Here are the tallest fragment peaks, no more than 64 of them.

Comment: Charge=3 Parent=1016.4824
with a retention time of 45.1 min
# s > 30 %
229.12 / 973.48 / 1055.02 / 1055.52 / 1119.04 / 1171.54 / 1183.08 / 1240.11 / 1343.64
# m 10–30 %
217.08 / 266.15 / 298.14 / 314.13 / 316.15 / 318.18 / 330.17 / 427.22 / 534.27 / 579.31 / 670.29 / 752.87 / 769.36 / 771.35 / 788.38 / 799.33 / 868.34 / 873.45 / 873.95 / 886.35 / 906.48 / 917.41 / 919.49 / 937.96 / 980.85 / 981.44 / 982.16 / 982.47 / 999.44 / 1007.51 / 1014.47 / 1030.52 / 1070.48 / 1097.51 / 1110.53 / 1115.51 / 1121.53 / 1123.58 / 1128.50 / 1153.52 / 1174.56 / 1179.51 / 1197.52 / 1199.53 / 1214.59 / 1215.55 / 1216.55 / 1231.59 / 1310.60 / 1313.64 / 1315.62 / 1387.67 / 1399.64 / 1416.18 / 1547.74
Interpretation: IDTPPAC(pam)TEESIATPSEIKTENDTVESV
Conf.: doubtful
Close rivals: -
Ions assigned: 229.12 b2, 316.15 y3-H2O, 330.17 b3, 427.22 b4, 534.27 y5, 769.36 b7, 981.44 b9-H2O, 999.44 b9, 1121.53 y10, 1128.50 b10, 1197.52 b11-H2O, 1310.60 b12-H2O, 1399.64 b13, 1547.74 y14

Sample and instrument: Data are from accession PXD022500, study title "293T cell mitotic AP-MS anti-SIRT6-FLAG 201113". The origin of the sample is Homo sapiens. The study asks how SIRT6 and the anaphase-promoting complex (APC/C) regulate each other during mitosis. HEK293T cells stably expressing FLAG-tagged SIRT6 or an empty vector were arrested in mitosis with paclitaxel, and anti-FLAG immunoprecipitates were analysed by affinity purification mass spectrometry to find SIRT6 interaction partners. Sample conditions: strain: HEK293T; material: cells; treatment: paclitaxel (mitotic arrest); time: mitosis; medium: DMEM with 10% fetal bovine serum; extract: anti-FLAG immunoprecipitation, in-gel digest. The protease here was trypsin. Acquisition: HCD on Q Exactive HF.